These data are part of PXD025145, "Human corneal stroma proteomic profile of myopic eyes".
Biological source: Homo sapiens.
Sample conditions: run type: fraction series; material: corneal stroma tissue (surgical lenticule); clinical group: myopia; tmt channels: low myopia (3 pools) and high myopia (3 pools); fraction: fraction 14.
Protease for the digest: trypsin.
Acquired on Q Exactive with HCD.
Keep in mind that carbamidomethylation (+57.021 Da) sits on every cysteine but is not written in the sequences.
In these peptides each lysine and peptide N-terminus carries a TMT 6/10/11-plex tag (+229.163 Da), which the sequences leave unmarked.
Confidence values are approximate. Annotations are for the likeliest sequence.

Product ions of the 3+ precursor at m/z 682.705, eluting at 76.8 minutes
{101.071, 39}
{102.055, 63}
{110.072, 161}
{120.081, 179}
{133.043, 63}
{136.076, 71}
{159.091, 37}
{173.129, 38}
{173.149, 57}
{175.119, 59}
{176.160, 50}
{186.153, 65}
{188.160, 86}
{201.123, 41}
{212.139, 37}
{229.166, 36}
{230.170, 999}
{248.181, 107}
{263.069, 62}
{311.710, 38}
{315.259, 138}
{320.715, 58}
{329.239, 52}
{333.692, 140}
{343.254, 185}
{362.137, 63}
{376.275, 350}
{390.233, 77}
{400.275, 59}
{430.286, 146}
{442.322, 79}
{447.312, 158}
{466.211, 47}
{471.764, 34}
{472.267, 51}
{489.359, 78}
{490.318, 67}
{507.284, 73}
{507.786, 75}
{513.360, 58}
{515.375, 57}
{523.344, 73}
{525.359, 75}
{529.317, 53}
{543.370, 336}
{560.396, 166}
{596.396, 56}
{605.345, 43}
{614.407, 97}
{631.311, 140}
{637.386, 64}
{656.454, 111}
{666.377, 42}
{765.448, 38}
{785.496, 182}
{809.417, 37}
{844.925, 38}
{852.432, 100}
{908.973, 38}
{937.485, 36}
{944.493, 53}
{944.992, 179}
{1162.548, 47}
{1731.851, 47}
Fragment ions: none
Leading candidate: none found
Observed mass: 2045.093 Da